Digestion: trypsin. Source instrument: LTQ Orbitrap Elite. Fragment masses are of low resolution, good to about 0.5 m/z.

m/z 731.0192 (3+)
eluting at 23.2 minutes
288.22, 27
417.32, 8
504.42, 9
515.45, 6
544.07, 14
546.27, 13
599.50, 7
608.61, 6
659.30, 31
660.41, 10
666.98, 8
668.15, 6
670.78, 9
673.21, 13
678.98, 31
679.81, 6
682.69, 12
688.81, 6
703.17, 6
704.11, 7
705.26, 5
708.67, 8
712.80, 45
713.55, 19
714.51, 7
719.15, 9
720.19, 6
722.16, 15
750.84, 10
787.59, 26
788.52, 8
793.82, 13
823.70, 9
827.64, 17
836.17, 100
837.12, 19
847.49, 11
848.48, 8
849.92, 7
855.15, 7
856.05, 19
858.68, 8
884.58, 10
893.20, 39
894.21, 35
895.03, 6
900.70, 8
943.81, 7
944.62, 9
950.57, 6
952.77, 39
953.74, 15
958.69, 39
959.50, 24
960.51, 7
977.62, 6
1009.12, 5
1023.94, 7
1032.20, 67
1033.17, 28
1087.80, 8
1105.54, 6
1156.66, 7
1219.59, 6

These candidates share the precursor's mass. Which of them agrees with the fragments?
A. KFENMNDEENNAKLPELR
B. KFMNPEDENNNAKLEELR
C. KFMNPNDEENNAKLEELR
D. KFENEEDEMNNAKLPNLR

Candidate C.

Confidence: 99%
Interpreted peaks: y2 at 288.22, y3 at 417.32, y9++ at 544.07, y4 at 546.27, y10++ at 608.61, y5 at 659.30, y5 M+1 at 660.41, y11++ or b17+++ at 673.21, y6 or y13++ at 787.59, b14++ at 823.70, y14++ at 836.17, b7 at 847.49, y7 at 858.68, y15++ at 893.20, b16++ at 952.77, y16++ at 958.69, b17++ at 1009.12, y17++ at 1032.20, b9 at 1105.54, b10 at 1219.59